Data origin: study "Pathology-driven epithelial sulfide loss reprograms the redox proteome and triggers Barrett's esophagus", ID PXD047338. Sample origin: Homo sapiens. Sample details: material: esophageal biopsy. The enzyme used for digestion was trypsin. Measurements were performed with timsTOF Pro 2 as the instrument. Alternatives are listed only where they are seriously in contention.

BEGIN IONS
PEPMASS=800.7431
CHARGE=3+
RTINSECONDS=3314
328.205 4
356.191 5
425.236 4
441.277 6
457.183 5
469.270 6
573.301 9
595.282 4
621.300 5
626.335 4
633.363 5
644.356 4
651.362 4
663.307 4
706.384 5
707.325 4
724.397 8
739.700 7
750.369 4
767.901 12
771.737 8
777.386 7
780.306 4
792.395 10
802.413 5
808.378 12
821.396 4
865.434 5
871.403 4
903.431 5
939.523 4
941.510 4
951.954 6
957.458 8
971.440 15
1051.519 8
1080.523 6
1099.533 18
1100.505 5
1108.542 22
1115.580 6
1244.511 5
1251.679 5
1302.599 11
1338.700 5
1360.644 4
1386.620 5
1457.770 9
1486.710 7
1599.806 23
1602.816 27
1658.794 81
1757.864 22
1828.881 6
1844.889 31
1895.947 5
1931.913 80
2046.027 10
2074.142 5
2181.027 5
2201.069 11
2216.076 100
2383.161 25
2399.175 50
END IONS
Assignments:
ion	m/z
y7	707.325
y8 +T	808.378
y9 +Y	971.440
y10 +K	1099.533
y17	1658.794
y18 +V	1757.864
y19 +S	1844.889
y20 +S	1931.913
y22 2+ +GL	1051.519
y24 +GG	2216.076
y24 2+	1108.542
b5	356.191
b6 +L	469.270
y17-NH3 2+	821.396
y20-H2O 2+	957.458
b9-H2O	724.397
b17-H2O 2+	706.384
Best candidate: AIGGGLSSVGGGSSTIKYTTT(-h2o)SSSSR
Match confidence: 5%
Alternatives: AIGGGLSSVGGGSSTIKYTTTS(-h2o)SSSR (prob. 5%); AIGGGLSSVGGGSSTIKYTTTSS(-h2o)SSR (prob. 5%); AIGGGLSSVGGGSSTIKYTTTSSS(-h2o)SR (prob. 5%)
Positional isomers that this scan does not fully resolve.